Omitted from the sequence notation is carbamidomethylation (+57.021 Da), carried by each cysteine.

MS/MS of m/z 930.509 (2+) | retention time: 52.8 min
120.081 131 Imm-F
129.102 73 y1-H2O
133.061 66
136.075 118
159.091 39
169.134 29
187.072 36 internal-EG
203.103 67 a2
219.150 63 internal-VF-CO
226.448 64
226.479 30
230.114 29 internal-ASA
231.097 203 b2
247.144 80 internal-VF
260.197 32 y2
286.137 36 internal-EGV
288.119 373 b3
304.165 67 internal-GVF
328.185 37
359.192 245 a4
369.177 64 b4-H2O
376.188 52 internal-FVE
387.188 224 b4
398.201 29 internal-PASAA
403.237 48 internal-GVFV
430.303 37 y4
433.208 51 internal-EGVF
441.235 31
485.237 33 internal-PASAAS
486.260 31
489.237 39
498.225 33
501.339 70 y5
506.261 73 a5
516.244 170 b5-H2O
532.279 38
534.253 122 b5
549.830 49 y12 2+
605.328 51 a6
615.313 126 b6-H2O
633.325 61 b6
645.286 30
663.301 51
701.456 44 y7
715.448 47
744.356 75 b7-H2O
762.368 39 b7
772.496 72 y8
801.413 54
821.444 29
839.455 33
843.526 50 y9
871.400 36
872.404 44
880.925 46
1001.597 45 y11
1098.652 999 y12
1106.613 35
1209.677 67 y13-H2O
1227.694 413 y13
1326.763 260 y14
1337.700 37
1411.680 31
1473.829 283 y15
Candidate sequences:
* TEGVFVEPASAASIAGLLK, 0.99
Chemical formula: C84H138N20O27 | Explained intensity: 83% | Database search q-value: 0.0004 | Observed mass: 1859.003 Da | Order not fixed by the main ion series: T1-E2, A9-S10, S13-I14, G16-L17, L18-K19

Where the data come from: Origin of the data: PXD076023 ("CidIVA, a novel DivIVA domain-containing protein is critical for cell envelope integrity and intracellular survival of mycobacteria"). FLAG immunoprecipitation from cell lysates; reduction with TCEP, alkylation with iodoacetamide, trypsin digestion 16 h at 37 °C, C18 cleanup; LC-MS/MS on Orbitrap, Proteome Discoverer results. Proteolysis was carried out with trypsin. Fragment spectra were generated by HCD and measured on orbitrap.